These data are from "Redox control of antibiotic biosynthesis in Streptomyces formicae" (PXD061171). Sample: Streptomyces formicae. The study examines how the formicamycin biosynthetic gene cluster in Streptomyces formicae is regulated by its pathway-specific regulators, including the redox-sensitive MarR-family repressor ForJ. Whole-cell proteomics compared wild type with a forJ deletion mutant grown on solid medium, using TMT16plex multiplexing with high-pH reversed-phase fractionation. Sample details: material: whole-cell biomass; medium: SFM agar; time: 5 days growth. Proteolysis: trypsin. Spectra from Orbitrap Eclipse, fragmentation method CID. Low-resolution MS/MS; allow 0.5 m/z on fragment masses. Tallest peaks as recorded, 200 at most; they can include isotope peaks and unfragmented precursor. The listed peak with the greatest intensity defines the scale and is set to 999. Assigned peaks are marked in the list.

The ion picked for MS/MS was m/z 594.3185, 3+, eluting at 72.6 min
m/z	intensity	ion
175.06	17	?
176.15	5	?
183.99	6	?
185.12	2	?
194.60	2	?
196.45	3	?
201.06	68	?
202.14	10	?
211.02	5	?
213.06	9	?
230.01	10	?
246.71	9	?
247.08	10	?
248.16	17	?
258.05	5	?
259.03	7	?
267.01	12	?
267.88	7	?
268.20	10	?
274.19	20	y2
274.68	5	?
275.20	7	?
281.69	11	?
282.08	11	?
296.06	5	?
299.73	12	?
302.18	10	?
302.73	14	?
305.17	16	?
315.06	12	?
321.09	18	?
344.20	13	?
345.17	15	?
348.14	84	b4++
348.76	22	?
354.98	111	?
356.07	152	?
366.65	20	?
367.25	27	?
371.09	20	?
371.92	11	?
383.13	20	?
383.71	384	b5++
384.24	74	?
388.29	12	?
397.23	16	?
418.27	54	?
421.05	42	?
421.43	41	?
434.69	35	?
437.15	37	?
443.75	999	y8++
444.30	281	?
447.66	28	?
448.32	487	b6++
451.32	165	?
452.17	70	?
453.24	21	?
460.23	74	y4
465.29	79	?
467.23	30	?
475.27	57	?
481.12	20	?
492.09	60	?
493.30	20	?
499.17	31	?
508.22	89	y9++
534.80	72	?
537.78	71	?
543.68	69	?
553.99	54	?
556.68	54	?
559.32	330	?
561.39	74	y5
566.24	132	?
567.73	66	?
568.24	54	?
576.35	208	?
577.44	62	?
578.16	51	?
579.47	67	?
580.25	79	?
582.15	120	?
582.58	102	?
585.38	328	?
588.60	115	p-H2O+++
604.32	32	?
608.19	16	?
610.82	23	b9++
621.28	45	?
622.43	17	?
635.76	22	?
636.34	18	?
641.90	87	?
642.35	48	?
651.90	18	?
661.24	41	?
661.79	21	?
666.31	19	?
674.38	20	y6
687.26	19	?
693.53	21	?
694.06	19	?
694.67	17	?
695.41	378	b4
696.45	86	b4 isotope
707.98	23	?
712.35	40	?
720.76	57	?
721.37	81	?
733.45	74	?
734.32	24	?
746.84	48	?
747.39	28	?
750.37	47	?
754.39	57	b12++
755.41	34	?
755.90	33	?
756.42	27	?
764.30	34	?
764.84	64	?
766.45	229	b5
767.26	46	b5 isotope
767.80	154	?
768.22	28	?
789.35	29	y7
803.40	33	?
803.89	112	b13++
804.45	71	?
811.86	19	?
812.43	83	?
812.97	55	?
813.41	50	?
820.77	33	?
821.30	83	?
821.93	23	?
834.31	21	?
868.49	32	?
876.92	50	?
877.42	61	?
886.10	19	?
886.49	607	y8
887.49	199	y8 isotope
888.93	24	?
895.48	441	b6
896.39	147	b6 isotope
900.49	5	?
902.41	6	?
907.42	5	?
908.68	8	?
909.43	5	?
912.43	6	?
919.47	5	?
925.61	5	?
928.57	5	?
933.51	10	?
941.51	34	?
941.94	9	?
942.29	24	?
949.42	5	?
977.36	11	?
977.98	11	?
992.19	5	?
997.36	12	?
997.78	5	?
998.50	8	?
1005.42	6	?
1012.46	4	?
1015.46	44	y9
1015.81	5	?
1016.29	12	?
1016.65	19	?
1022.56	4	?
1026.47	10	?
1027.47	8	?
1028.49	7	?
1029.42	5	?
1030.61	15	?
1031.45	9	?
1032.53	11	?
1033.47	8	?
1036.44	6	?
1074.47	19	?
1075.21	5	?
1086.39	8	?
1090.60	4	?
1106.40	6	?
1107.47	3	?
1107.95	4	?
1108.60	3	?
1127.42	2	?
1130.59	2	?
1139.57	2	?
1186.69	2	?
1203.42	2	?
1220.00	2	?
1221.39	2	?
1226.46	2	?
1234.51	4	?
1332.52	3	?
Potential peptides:
  [+304.2071]-GYGLAEPDLTDAVR	0.99
Modifications: a TMTpro tag on the N-terminus
Chemical formula: C72[13C]7H126N18[15N]2O26
Calculated mass: 1779.9328 Da
Error: +0.5 ppm
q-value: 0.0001
Protein match: TetR-family transcriptional regulator (KY5_0114c, A0A291Q0N6)
Location: 133-146